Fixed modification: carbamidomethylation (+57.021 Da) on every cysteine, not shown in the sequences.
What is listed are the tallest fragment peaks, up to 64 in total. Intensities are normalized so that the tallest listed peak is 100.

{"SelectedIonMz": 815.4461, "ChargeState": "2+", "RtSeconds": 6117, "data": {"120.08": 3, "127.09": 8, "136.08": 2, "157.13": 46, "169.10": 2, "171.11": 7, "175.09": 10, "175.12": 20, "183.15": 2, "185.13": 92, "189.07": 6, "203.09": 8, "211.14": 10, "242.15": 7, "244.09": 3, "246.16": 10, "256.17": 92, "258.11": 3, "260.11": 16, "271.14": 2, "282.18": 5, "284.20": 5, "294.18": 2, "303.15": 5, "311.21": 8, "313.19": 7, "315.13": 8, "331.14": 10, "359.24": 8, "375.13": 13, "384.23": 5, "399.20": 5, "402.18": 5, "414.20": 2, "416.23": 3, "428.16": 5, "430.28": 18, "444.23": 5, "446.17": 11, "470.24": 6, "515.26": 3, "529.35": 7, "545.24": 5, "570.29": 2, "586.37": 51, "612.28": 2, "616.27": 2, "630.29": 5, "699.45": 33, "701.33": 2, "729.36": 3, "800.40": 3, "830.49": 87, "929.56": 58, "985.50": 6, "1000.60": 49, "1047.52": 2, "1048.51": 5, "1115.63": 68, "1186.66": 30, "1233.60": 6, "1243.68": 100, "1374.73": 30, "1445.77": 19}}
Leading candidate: ALAMGADAVMLGVALAR
Probability correct: 99%
PTMs: none
Molecular formula: C70H124N20O20S2
Calculated mass: 1628.8742 Da
Backbone bonds with an ion: 15 of 16
Order not shown by the fragments: A1-L2
Interpreted peaks:
157.13  a2
171.11  int AV
175.09  int AM-CO
175.12  y1
185.13  b2
189.07  int MG
203.09  int AM
244.09  int GAD
246.16  y2
256.17  b3
258.11  int ADA
260.11  int AMG
284.20  int VAL
315.13  int GADA
331.14  int AMGA
359.24  y3
375.13  int MGAD
416.23  a5
430.28  y4
444.23  b5
515.26  b6
529.35  y5
586.37  y6
612.28  b7-H2O
630.29  b7
699.45  y7
701.33  b8
800.40  b9
830.49  y8
929.56  y9
1000.60  y10
1115.63  y11
1186.66  y12
1243.68  y13
1374.73  y14
1445.77  y15

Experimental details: The analysed material came from Microbacterium sp. Conditions of this sample: strain: HG3. Cleaved with trypsin. Note that the instrument was Q Exactive HF.